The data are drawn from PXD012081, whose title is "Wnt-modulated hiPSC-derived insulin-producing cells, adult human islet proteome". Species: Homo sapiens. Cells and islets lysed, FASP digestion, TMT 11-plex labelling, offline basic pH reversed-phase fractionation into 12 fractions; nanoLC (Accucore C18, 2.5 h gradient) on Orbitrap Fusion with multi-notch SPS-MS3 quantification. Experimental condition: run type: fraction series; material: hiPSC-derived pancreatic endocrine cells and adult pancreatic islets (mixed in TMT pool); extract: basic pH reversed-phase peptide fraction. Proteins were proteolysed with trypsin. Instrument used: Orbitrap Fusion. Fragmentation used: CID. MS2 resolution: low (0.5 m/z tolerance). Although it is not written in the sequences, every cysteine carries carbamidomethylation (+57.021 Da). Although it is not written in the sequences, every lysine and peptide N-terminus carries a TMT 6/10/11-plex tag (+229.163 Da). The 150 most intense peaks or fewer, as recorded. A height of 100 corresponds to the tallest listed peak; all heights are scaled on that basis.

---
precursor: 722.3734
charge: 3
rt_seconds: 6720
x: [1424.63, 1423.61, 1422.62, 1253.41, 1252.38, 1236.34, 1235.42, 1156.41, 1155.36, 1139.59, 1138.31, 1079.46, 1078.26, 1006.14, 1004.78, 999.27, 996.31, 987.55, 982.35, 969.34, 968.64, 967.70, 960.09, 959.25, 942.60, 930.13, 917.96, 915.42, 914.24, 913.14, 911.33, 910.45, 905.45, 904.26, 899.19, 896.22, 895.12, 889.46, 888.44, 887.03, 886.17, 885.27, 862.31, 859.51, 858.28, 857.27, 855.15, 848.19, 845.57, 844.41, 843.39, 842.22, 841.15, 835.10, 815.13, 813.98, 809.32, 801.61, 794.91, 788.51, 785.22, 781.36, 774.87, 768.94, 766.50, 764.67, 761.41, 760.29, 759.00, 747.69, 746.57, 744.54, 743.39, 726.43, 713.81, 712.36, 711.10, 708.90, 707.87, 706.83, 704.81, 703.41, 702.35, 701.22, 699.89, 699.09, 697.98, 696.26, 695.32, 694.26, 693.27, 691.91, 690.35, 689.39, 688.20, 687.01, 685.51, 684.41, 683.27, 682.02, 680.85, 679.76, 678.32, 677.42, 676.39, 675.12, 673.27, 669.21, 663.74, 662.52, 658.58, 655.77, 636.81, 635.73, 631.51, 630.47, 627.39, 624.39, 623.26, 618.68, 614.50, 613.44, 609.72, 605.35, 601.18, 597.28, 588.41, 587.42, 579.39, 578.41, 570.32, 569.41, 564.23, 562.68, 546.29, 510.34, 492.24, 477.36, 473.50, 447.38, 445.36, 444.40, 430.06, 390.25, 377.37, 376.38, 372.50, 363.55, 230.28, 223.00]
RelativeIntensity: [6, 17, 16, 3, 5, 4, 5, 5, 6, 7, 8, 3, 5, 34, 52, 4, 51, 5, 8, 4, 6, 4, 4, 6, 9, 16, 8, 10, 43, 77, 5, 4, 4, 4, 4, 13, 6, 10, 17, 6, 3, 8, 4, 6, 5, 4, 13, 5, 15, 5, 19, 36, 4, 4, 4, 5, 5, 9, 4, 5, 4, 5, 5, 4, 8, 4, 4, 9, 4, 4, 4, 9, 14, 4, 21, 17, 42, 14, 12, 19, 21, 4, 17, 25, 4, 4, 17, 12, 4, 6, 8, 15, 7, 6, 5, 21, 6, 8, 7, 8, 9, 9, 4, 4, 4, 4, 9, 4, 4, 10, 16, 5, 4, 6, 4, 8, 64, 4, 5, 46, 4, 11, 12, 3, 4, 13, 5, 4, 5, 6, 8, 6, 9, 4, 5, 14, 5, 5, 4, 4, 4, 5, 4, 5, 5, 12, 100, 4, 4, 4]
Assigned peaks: [(372.50, "y6^2"), (564.23, "b3"), (662.52, "y12^2"), (711.10, "b4"), (743.39, "y6"), (801.61, "y14^2"), (842.22, "b5"), (843.39, "b5 M+1"), (858.28, "y7"), (888.44, "y16^2"), (913.14, "b6"), (914.24, "b6 M+1"), (982.35, "a7"), (996.31, "b16^2"), (1422.62, "b11"), (1423.61, "b11 M+1")]
ID: CSSFMAPPVTDLGELRR (confidence 0.99)
Elemental formula: C90[13C]4H154N25[15N]O28S2 | Mass error: +0.5 ppm | Matched intensity: 30% | Bonds covered: 8 of 16 | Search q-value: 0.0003 | From protein: Oxygen-dependent coproporphyrinogen-III oxidase, mitochondrial (CPOX, P36551) | Location: 127-143 | Order taken from the database: P7-T10, L12-R16